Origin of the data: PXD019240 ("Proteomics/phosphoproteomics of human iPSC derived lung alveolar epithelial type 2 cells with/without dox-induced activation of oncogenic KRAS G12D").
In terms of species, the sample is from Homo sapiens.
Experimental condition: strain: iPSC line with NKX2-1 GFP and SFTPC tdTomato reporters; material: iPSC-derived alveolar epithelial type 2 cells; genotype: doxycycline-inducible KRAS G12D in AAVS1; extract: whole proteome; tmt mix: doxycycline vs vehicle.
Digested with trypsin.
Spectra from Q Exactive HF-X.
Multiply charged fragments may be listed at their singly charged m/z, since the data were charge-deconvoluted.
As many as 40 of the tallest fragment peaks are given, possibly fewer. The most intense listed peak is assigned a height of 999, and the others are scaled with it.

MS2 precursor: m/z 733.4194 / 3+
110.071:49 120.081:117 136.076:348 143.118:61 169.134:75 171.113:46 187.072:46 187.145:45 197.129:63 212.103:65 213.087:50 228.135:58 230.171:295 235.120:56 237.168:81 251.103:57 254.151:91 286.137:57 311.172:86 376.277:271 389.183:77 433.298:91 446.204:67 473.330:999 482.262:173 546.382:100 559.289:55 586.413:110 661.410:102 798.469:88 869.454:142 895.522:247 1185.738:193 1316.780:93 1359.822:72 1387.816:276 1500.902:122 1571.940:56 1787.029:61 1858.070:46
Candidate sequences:
* IGPYQPNVPVGIDYVIPK[TMT6plex]: 90%
Modifications: a TMT 6/10/11-plex tag on K18; Share of listed intensity explained: 60%; Measured neutral mass: 2197.236 Da; Residues the ladder does not order: I1-G2, P3-Q5, P6-V8, P9-V15
Annotation:
136.08,immonium Y
143.12,a2
169.13,int VP-28
171.11,b2
197.13,int VP
212.10,int PN
230.17,tag ion
237.17,y2(2+)
254.15,int PVG
311.17,int PNV
376.28,y1
389.18,int PYQ
446.20,int GPYQ
473.33,y2
482.26,int PVGID
559.29,b5
586.41,y3
869.45,b8